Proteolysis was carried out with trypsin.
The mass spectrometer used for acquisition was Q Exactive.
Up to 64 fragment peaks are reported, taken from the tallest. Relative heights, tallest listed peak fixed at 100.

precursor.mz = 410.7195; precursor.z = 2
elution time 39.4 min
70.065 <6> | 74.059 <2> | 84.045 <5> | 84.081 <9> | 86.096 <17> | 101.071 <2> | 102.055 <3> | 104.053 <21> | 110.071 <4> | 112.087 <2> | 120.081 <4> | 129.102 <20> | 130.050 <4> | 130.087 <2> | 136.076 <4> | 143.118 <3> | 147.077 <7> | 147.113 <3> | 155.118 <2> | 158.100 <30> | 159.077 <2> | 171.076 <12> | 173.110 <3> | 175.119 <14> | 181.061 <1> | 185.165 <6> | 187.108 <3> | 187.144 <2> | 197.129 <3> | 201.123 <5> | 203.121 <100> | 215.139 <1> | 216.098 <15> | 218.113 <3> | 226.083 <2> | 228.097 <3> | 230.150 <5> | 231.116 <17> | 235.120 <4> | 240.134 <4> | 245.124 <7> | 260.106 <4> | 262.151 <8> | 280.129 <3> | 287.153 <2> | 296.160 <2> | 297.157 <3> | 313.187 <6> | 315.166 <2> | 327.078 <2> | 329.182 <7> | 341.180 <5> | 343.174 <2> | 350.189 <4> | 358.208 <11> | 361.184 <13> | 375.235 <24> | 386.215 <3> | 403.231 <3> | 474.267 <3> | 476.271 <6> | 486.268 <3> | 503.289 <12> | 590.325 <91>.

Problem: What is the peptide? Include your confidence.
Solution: MVSQLSR
Certainty: 0.98

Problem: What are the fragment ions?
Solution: y1 +R (175.119) | y2 +S (262.151) | y3 +L (375.235) | y4 +Q (503.289) | y5 +S (590.325) | b2 +MV (231.116) | y2-NH3 (245.124) | y3-NH3 (358.208) | y4-NH3 (486.268) | y5-NH3++ (287.153) | a2 (203.121) | int. VS (187.108) | int. LS (201.123) | int. SQ (216.098) | int. VSQ-H2O (297.157) | int. VSQ (315.166) | int. SQL (329.182) | imm(Q-NH3) (84.045) | imm(L/I) (86.096) | imm(Q) (101.071) | imm(M) (104.053) | imm(R-NH3) (112.087)

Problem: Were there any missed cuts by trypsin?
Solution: No.

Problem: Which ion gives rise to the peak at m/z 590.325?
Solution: The signal at m/z 590.325 is annotated y5: the last 5 residues (SQLSR), charge 1+.

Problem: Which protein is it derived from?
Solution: Myosin-4 (Myh4, Q5SX39), residues 1301 to 1307.